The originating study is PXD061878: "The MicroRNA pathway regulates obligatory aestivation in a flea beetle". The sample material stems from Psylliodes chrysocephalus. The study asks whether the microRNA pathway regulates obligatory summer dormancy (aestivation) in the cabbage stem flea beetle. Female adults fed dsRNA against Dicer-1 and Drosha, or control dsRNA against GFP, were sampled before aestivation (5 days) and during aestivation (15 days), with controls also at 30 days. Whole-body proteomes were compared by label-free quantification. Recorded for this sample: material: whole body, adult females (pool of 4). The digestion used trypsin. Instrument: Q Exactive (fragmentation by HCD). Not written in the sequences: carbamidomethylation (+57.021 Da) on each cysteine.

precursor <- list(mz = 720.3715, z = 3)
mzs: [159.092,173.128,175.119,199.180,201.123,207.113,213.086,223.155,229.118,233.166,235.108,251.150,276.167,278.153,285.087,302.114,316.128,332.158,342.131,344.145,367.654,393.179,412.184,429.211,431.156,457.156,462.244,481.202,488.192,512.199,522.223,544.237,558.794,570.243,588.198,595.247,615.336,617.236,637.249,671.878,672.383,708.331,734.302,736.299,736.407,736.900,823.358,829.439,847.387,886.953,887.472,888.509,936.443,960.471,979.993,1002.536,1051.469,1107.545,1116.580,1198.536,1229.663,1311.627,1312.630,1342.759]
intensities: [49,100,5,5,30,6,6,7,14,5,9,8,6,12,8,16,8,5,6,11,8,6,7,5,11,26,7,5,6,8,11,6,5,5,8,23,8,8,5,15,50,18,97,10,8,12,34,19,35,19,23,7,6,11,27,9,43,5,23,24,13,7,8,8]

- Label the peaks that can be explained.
  159.092: immonium W; 173.128: a2; 175.119: y1; 201.123: b2; 276.167: y2; 429.211: int(WEL); 431.156: int(DWE); 462.244: y3; 488.192: int(WDW); 544.237: int(DWEL); 558.794: y9²⁺; 615.336: y10²⁺; 617.236: int(WDWE); 671.878: y11²⁺; 672.383: y5; 829.439: y13²⁺; 886.953: y14²⁺; 979.993: y15²⁺; 1002.536: y8; 1116.580: y9; 1229.663: y10; 1342.759: y11

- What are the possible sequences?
  - TVWDWELLNDSKPIWTR (firm, 99%)
Likely also present: HIDDNIDLDFIIPDEDMK [z=3] - 251.150: b2; 278.153: y2; 393.179: y3; 481.202: b4; 522.223: y4; 595.247: b5; 637.249: y5; 708.331: b6; 734.302: y6; 823.358: b7; 847.387: y7; 936.443: b8; 960.471: y8; 1051.469: b9; 1107.545: y9; 1198.536: b10; 1311.627: b11